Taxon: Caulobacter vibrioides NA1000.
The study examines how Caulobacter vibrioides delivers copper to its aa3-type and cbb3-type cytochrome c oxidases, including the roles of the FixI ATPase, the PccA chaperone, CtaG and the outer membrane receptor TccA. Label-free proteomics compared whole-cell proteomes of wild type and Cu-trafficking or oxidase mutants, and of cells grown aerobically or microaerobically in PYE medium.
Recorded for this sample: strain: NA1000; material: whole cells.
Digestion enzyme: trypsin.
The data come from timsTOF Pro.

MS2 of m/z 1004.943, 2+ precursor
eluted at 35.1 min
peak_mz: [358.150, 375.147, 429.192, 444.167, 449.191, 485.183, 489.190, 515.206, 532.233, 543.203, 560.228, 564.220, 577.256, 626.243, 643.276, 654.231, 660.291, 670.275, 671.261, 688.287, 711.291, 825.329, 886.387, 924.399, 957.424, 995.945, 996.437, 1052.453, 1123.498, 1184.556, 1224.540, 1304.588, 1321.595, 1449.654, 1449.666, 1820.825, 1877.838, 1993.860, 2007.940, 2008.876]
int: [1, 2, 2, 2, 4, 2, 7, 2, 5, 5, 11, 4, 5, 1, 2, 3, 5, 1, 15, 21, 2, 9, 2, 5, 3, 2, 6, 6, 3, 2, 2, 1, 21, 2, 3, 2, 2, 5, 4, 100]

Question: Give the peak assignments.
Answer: 449.191 is y3 +NC[+57.0215]R | 564.220 is y4 +D | 711.291 is y5 +F | 825.329 is y6 +N | 924.399 is y7 +V | 1052.453 is y8 +Q | 1123.498 is y9 +A | 1224.540 is y10 +T | 1321.595 is y11 +P | 1449.654 is y12 +Q | 1820.825 is y15 +WNA | 1877.838 is y16 +G | 375.147 is b3 +MGW | 489.190 is b4 +N | 560.228 is b5 +A | 688.287 is b6 +Q | 886.387 is b8 +PT | 957.424 is b9 +A | 1184.556 is b11 +QV | 543.203 is b5-NH3 | 670.275 is b6-H2O | 671.261 is b6-NH3 | 532.233 is a5 | 660.291 is a6 | 995.945 is p-H2O^2 | 996.437 is p-NH3^2 | 2008.876 is p | 358.150 is internal GWN

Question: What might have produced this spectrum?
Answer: MGWNAQPTAQVNFDNC[+57.0215]R
P(correct): 99%

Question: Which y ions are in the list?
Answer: y3, y4, y5, y6, y7, y8, y9, y10, y11, y12, y15 and y16.

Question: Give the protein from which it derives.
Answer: Acyl-CoA dehydrogenase, short-chain specific (CCNA_01412, A0A0H3C6G8), residues 202 to 218.

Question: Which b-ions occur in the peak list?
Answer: b3, b4, b5, b6, b8, b9 and b11.